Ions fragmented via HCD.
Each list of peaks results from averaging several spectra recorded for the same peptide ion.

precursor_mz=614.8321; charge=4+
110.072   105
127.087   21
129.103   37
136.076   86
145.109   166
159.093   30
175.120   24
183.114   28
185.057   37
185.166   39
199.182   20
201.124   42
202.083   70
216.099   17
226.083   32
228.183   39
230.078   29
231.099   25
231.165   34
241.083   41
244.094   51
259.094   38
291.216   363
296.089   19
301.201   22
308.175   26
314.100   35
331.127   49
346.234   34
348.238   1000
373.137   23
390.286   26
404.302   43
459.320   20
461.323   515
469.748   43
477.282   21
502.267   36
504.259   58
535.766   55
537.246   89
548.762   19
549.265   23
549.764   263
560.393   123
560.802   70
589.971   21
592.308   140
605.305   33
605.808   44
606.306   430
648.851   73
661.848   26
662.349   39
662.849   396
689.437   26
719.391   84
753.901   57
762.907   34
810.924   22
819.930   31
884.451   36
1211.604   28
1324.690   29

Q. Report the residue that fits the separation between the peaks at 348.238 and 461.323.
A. Between the peaks lies a gap of 113.085, matching leucine or isoleucine (L/I), for which the residue mass is 113.084.

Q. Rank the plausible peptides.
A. (+144.10)-YNDK(+144.10)EC(+57.02)LLISNEEVLGK(+144.10)
Confidence in the match: 0.99
Not ruled out: n/a

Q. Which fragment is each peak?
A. 348.24: y2, 461.32: y3, 606.31: b7(2+), 662.85: b8(2+), 291.22: y1, 549.76: b6(2+), 145.11: cleaved tag, 560.39: y4, 537.25: b3, 136.08: Imm-Y, 719.39: b9(2+), 202.08: internal-SN, 753.90: b10-18(2+), 244.09: internal-NE, 331.13: internal-SNE, 469.75: b5(2+), 201.12: internal-IS, 241.08: internal-EE-18, 259.09: internal-EE, 884.45: b12(2+), 762.91: b10(2+), 231.17: y3(2+), 226.08: internal-NE-18, 819.93: b11(2+), 1324.69: b8, 230.08: internal-ND, 1211.60: b7, 183.11: internal-IS-18, 308.18: b1, 689.44: y5, 231.10: internal-EE-28, 373.14: internal-NEE, 810.92: b11-18(2+), 216.10: internal-NE-28

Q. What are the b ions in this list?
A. b1, b3, b5, b6, b7, b8, b9, b10, b11 and b12.

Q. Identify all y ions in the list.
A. y1, y2, y3, y4 and y5.

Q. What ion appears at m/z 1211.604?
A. The ion b7 accounts for m/z 1211.604: the first 7 residues (YNDKECL), charge 1+.